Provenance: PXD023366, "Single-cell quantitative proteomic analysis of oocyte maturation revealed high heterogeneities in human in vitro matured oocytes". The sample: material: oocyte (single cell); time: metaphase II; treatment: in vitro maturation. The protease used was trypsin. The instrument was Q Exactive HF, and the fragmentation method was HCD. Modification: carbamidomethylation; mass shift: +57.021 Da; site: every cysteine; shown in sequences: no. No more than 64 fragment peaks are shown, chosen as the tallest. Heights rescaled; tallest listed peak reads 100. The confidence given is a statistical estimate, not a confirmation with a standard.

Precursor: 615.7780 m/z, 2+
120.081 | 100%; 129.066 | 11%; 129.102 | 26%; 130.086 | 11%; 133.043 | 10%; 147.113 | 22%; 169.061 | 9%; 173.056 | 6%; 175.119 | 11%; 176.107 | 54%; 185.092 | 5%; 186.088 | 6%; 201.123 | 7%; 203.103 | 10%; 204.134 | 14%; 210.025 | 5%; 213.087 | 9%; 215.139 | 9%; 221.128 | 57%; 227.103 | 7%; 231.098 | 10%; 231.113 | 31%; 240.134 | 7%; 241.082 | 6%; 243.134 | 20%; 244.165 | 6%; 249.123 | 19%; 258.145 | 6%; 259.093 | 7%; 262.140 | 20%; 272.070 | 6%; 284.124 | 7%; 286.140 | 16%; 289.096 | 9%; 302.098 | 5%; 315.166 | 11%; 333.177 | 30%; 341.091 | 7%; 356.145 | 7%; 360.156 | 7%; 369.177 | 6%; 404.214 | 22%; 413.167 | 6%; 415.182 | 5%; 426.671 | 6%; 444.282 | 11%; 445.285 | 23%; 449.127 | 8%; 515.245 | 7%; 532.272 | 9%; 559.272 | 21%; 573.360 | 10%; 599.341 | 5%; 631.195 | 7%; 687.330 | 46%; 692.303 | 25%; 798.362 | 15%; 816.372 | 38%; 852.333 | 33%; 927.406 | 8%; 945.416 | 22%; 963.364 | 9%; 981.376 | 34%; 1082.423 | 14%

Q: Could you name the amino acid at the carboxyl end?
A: Lysine, K.

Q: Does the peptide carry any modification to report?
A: None.

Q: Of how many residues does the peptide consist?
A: 12 amino acid residues.

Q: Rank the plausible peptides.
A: GDLEEAGPEEGK
Reliability: near certain

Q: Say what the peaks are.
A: 129.102 is y1-H2O, 130.086 is y1-NH3, 147.113 is y1, 173.056 is b2, 204.134 is y2, 258.145 is a3, 284.124 is int(GPE), 286.140 is b3, 315.166 is y3-H2O, 333.177 is y3, 356.145 is int(PEE), 413.167 is int(GPEE), 415.182 is b4, 559.272 is y5, 687.330 is y7, 798.362 is y8-H2O, 816.372 is y8, 927.406 is y9-H2O, 945.416 is y9

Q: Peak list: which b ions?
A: b2, b3 and b4.